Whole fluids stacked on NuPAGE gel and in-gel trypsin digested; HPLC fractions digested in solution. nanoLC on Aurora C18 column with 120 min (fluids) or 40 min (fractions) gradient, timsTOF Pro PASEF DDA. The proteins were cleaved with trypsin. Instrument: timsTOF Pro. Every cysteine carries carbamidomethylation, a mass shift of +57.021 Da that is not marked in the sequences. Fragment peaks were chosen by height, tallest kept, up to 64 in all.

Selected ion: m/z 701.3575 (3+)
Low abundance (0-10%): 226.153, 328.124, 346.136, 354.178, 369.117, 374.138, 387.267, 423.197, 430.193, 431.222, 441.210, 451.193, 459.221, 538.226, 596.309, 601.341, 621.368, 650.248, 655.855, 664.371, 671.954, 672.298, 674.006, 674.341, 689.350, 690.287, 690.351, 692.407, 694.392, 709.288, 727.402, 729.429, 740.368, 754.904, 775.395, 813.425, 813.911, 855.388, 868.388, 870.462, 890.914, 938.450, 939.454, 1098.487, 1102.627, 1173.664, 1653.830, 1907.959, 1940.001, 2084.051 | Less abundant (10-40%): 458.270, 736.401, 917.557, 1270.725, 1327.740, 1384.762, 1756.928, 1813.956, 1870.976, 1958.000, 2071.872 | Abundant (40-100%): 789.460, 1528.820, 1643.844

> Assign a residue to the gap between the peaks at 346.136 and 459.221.
The difference is 113.085, which corresponds to leucine or isoleucine (L/I), residue mass 113.084.

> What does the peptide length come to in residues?
Residues: 23.

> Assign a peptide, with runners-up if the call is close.
  GSSGGIDGSGGPAGQKPAFSVLR	almost certain, 99%

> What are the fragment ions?
387.267 is y3, 621.368 is y5, 692.407 is y6, 789.460 is y7, 917.557 is y8, 1102.627 is y10, 1173.664 is y11, 1270.725 is y12, 1327.740 is y13, 664.371 is y13^2+, 1384.762 is y14, 736.401 is y15^2+, 1528.820 is y16, 1643.844 is y17, 1756.928 is y18, 1813.956 is y19, 1870.976 is y20, 1958.000 is y21, 346.136 is b5, 459.221 is b6, 655.855 is y13-NH3^2+, 727.402 is y15-H2O^2+, 813.425 is y17-H2O^2+, 813.911 is y17-NH3^2+, 870.462 is y18-NH3^2+, 1940.001 is y21-H2O, 328.124 is b5-H2O, 441.210 is b6-H2O, 431.222 is a6, 226.153 is int(KP), 354.178 is int(PAGQ)

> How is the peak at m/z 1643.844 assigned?
Ion: y17. m/z: 1643.844. Corresponds to the last 17 residues (DGSGGPAGQKPAFSVLR), charge 1+.

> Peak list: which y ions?
y3, y5, y6, y7, y8, y10, y11, y12, y13, y14, y15, y16, y17, y18, y19, y20 and y21.

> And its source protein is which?
Complement C1q subcomponent subunit A (c1qa, A0A6P6M3N5, Carassius auratus), residues 100 to 122.

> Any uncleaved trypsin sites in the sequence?
No missed cleavages.